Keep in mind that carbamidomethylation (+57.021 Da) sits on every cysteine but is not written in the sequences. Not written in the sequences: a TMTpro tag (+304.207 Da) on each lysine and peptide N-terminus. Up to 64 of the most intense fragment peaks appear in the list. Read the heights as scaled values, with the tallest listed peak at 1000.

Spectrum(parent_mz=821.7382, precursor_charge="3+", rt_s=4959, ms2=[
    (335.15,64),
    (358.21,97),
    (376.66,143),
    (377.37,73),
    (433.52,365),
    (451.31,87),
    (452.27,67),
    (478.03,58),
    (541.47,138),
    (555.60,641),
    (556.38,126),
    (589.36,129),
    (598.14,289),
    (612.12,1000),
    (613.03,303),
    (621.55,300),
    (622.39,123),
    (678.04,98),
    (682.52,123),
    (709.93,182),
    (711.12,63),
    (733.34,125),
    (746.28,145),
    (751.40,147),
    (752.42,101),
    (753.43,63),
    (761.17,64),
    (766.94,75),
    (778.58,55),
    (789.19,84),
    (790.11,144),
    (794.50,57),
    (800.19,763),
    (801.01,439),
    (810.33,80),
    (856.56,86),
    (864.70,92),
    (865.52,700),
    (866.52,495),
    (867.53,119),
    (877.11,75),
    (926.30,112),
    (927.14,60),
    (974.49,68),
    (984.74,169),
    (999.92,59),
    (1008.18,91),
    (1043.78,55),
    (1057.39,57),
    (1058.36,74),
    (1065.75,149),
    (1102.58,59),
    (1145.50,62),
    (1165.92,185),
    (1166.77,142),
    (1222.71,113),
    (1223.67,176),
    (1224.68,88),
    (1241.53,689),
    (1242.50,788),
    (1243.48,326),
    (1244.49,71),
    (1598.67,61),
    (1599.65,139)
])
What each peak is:
y2 +CR 335.15
y8 1057.39
y10 +PS 1241.53
y10++ 621.55
y11++ +L 678.04
y12++ +F 751.40
y13 +P 1598.67
y13++ 800.19
y14++ +L 856.56
b2 +FH 589.36
b3++ +Y 376.66
b4 +L 865.52
b4++ 433.52
b6++ +PF 555.60
b7 +L 1222.71
b7++ 612.12
b13++ 926.30
b16++ +YDC 1145.50
b4 13C 866.52
Sequence: FHYLPFLPSTEDVYDCR (99%)
Molecular formula: C108[13C]7H164N24[15N]2O32S
Intensity explained: 50%
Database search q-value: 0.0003
Protein match: HLA class II histocompatibility antigen, DR alpha chain (HLA-DRA, P01903)
Neutral mass: 2462.193 Da

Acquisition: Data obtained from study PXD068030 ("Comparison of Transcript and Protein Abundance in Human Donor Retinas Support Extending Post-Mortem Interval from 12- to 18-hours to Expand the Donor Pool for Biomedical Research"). organism=Homo sapiens. Digestion enzyme: trypsin. Instrument: Orbitrap Eclipse (fragmentation by CID). MS2 resolution: low (0.5 m/z tolerance).